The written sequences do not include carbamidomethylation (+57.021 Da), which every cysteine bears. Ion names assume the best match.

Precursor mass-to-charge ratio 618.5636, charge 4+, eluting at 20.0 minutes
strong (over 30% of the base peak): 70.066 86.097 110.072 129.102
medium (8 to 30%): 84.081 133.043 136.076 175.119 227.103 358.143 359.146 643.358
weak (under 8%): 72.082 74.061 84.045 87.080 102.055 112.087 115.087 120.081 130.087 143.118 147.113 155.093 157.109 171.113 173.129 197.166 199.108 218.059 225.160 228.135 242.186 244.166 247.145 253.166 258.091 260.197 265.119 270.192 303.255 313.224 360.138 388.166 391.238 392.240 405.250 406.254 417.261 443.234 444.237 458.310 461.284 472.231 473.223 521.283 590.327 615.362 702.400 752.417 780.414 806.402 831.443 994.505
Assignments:
- y1 +R, 175.12
- y4 +GTK, 461.28
- y5 +E, 590.33
- y7 +SE, 806.40
- b2 +IR, 270.19
- b3 +F, 417.26
- b5 +PE, 643.36
- b6 +H, 780.41
- y1-H2O, 157.11
- b2-NH3, 253.17
- a5, 615.36
- a6, 752.42
- internal GIG, 228.14
- internal CGIG, 388.17
- imm. P, 70.07
- imm. T, 74.06
- imm. E-H2O, 84.05
- imm. K-NH3, 84.08
- imm. L/I, 86.10
- imm. E, 102.06
- imm. H, 110.07
- imm. R-NH3, 112.09
- imm. F, 120.08
- imm. C(cam), 133.04
Likeliest peptide: IRFPEHCGIGIKPCSEEGTKR, strong
Modifications: only the fixed ones; Explained intensity: 47%; Cleavages seen: 8 of 20; Observed mass: 2470.225 Da; Residues whose order the peaks leave open: I1-R2, P4-E5, C7-C14, S15-E16, G18-K20

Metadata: Proteolysis was carried out with trypsin. The instrument was Q Exactive HF.